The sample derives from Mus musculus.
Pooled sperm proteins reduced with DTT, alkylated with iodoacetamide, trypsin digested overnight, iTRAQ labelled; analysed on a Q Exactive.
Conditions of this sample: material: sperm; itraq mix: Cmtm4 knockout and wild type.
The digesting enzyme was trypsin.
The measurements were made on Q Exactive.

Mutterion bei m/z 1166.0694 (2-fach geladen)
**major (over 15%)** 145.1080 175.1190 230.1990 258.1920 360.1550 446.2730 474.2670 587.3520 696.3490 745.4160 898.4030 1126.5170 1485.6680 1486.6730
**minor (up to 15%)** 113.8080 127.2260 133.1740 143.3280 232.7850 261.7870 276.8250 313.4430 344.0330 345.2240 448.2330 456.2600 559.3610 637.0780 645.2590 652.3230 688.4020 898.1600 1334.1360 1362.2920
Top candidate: (+144.10)-ISELTGTPFDVESDTFC(+57.02)LR - 0.99
Modified residues: an iTRAQ 4-plex tag on the N-terminus and carbamidomethylation on C17
Calculated mass: 2330.1222 Da
Mass error: +0.9 ppm
Explained intensity: 77%
Cleavages seen: 12 of 18
Source protein: Dynein axonemal heavy chain 8 (Dnah8, Q91XQ0)
Taxon: Mus musculus
Precursor neutral mass: 2330.124 Da
Identified fragments:
175.1190  y1
448.2330  y3
696.3490  y5
898.4030  y7
1126.5170  y9
1485.6680  y12
258.1920  b1
345.2240  b2
474.2670  b3
587.3520  b4
688.4020  b5
745.4160  b6
456.2600  b3-18
230.1990  a1
446.2730  a3
360.1550  internal PFD
145.1080  intact tag
1486.6730  y12 isotope